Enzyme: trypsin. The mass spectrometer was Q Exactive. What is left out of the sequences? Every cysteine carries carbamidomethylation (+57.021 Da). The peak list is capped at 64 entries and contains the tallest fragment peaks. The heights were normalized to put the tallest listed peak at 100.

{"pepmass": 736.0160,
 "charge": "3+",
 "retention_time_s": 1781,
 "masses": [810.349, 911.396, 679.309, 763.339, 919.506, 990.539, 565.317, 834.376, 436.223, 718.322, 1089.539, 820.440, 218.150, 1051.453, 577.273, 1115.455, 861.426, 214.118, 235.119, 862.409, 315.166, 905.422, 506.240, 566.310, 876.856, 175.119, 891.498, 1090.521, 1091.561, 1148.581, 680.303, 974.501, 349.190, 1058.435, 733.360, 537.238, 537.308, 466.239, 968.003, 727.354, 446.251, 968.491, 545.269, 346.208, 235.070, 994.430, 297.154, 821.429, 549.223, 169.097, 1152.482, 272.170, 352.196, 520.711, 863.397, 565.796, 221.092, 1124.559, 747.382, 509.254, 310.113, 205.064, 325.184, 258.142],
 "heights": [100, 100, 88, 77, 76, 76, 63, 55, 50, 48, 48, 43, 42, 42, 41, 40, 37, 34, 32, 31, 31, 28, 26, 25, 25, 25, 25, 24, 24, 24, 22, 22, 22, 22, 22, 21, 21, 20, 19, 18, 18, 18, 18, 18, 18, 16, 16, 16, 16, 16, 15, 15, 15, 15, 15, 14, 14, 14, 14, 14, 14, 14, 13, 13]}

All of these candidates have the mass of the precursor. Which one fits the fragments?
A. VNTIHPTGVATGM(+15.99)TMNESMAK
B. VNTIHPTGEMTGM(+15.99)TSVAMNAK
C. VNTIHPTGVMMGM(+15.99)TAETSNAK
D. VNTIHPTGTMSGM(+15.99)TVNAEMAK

The answer is A.

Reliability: firm
Marked peaks:
| m/z | ion |
|---|---|
| 218.150 | y_2 |
| 349.190 | y_3 |
| 436.223 | y_4 |
| 679.309 | y_6 |
| 810.349 | y_7 |
| 911.396 | y_8 |
| 1058.435 | y_9 |
| 1115.455 | y_10 |
| 214.118 | b_2 |
| 315.166 | b_3 |
| 565.317 | b_5 |
| 820.440 | b_8 |
| 919.506 | b_9 |
| 990.539 | b_10 |
| 994.430 | y_9-CH4SO |
| 520.711 | y_9-H2O 2+ |
| 1051.453 | y_10-CH4SO |
| 549.223 | y_10-H2O 2+ |
| 297.154 | b_3-H2O |
| 565.796 | b_12-H2O 2+ |
| 205.064 | int(GM(+15.99)) |
| 235.119 | int(HP) |
| 352.196 | int(TIH) |
| 466.239 | int(NTIH) |